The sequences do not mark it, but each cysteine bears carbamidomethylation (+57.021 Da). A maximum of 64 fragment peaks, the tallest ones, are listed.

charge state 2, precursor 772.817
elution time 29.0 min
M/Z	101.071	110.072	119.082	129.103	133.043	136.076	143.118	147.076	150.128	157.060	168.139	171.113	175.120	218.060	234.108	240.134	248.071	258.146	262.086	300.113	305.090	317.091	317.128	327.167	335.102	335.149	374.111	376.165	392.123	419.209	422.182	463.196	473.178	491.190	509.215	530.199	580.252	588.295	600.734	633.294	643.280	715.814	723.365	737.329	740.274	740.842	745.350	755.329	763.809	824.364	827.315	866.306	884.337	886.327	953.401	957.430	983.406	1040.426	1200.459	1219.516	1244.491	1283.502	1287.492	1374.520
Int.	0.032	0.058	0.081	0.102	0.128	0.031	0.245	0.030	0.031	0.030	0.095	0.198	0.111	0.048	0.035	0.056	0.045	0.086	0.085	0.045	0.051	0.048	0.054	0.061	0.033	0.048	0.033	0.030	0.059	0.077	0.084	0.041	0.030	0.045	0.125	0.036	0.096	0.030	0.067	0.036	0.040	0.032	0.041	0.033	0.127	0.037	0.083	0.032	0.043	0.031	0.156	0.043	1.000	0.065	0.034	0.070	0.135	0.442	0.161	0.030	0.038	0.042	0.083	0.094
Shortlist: {"TCNSEESGNFPM[+15.9949]R": 0.85}
PTMs: oxidation on M12 | Formula: C60H93N19O25S2 | Cleavages seen: 6 of 12 | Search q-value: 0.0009 | Protein: GAS2-like protein 3 (GAS2L3, Q86XJ1) | Species: Homo sapiens | Measured neutral mass: 1543.619 Da
Peak labels: {"175.120": "y1", "419.209": "y3", "737.329": "y6", "824.364": "y7", "953.401": "y8", "262.086": "b2", "763.809": "prec-H2O++", "133.043": "imm. C(cam)"}

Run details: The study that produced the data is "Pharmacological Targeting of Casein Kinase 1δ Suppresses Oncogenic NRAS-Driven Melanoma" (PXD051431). The sample was taken from Homo sapiens. Sample conditions: strain: SK-MEL-103; material: cells; treatment: bait: FLAG-S-NRAS Q61R; extract: tandem affinity purification (anti-FLAG then S-protein). For digestion, trypsin was used. The instrument in this experiment was Q Exactive; ions were fragmented by HCD.